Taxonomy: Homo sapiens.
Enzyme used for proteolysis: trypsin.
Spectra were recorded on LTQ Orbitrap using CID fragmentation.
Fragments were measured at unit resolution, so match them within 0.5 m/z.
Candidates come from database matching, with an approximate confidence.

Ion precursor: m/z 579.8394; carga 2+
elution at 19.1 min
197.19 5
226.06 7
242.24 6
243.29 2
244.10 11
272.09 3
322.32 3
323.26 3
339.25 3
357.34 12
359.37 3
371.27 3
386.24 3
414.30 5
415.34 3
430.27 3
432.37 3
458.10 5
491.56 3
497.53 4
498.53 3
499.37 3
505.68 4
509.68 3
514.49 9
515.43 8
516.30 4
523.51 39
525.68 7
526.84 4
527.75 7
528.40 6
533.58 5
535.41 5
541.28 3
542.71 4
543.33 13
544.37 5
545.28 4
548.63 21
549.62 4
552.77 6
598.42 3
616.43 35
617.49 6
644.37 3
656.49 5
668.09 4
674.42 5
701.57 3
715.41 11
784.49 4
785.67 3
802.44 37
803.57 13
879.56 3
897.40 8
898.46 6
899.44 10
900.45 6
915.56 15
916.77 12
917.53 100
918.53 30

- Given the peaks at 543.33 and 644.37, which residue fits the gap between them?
  Taking the difference yields 101.04, in agreement with threonine (T), residue mass 101.05.

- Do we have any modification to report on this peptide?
  No, there is none to report.

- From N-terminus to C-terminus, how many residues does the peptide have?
  Residue count: 11.

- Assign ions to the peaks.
  b2 (242.24), y2 (244.10), y3 or b3 (357.34), y10-18^2 (514.49), y10^2 (523.51), b5 (543.33), b5 13C (544.37), y6-18 (598.42), y6 (616.43), y6 13C (617.49), b6 (644.37), b7 (701.57), y7 (715.41), y8 or b8 (802.44), b9-18 (897.40), y9-18 (899.44), b9 (915.56), y9 (917.53), y9 13C (918.53)

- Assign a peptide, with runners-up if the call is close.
  LKDSVTGTLPK, 0.99

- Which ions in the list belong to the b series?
  b2, b5, b6, b7 and b9.

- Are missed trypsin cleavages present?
  n = 1; after K2.

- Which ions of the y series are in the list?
  y2, y6, y7, y9 and y10.